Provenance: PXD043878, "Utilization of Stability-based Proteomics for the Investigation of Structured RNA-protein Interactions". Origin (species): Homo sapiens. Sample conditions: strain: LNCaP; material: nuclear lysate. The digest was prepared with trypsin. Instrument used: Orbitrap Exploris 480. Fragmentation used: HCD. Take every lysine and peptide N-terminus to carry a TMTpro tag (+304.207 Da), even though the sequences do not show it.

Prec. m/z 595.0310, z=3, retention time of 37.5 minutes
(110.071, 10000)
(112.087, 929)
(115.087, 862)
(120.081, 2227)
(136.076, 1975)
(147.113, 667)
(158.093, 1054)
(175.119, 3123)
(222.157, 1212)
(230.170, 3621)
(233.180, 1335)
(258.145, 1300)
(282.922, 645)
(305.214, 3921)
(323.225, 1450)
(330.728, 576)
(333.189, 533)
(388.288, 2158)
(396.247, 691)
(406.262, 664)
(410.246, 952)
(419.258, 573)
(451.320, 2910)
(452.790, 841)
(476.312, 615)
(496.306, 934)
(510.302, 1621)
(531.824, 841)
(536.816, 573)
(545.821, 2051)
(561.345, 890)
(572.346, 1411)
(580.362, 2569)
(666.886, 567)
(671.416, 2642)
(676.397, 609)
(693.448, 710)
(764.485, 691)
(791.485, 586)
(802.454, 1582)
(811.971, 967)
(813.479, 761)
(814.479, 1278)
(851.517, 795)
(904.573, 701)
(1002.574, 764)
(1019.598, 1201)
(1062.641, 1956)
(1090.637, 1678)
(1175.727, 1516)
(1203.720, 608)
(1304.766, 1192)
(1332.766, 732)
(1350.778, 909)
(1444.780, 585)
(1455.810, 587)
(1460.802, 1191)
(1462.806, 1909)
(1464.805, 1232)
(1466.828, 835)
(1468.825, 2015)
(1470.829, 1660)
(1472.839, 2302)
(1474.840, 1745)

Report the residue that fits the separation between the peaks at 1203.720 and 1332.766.
A residue mass of 129.043, that of glutamate (E), matches the observed gap of 129.046.

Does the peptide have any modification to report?
None.

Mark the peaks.
451.320 -> y1 +K; 580.362 -> y2 +E; 693.448 -> y3 +I; 764.485 -> y4 +A; 851.517 -> y5 +S; 410.246 -> b5 2+; 1019.598 -> b7 +IS; 510.302 -> b7 2+; 1090.637 -> b8 +A; 545.821 -> b8 2+; 1203.720 -> b9 +I; 1332.766 -> b10 +E; 666.886 -> b10 2+; 572.346 -> b3-NH3; 671.416 -> b4-NH3; 802.454 -> b5-NH3; 1002.574 -> b7-NH3; 536.816 -> b8-H2O 2+; 1062.641 -> a8; 1175.727 -> a9; 1304.766 -> a10; 112.087 -> Imm-R-NH3; 305.214 -> tag ion

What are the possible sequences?
GRAVMISAIEK [very high]

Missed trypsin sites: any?
No cut occurred after R2, so the count is 1.

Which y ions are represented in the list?
y1, y2, y3, y4 and y5.

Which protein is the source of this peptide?
Splicing factor 3B subunit 3 (SF3B3, Q15393), residues 127 to 137.